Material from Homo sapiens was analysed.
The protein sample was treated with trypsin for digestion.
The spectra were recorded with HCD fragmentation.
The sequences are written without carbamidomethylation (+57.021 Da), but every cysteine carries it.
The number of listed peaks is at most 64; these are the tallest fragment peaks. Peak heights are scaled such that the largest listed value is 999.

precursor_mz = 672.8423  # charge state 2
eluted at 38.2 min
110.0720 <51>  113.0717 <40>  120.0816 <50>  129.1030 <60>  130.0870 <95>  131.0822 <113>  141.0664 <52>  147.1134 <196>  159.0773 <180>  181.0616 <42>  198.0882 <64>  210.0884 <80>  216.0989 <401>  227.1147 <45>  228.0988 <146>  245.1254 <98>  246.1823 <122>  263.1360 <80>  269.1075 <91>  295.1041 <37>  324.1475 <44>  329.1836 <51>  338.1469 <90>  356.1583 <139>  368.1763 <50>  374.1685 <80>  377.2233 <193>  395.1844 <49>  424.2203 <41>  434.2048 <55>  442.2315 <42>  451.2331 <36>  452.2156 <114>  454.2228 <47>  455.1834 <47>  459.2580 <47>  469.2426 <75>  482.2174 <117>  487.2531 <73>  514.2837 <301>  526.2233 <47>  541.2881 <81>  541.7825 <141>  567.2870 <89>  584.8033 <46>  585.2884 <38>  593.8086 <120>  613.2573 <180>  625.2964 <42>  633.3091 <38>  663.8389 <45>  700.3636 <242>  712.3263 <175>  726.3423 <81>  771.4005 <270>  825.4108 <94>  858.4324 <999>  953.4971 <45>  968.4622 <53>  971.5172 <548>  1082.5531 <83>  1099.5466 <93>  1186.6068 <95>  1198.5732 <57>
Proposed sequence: GTSQLSAWHMVK
P(correct): 0.99
Other contenders: nothing close
Chemical formula: C59H93N17O17S; Theoretical neutral mass: 1343.6656 Da; Precursor mass error: +3.3 ppm; Share of listed intensity explained: 76%; Backbone bonds with an ion: 9 of 11; Taxon: Homo sapiens; Neutral mass: 1343.670 Da
Peak annotations: 858.43: y7; 971.52: y8; 216.10: SQ internal; 514.28: y4; 771.40: y6; 700.36: y5; 147.11: y1; 377.22: y3; 159.08: b2; 228.10: b3-H2O; 541.78: y9-NH3²⁺; 356.16: b4-H2O; 246.18: y2; 593.81: y10²⁺; 482.22: SAWH internal; 131.08: a2; 130.09: y1-NH3; 1186.61: y10; 269.11: HM internal; 1082.55: y9-NH3; 541.29: y9-H2O²⁺; 374.17: b4; 469.24: b5-H2O; 487.25: b5; 198.09: SQ-H2O internal; 129.10: y1-H2O; 1198.57: b11; 968.46: b9; 141.07: b2-H2O; 110.07: H immonium; 329.18: SQL internal; 368.18: HMV internal; 395.18: AWH internal; 526.22: AWHM internal; 459.26: a5; 584.80: y10-H2O²⁺; 663.84: precursor-H2O²⁺; 324.15: WH internal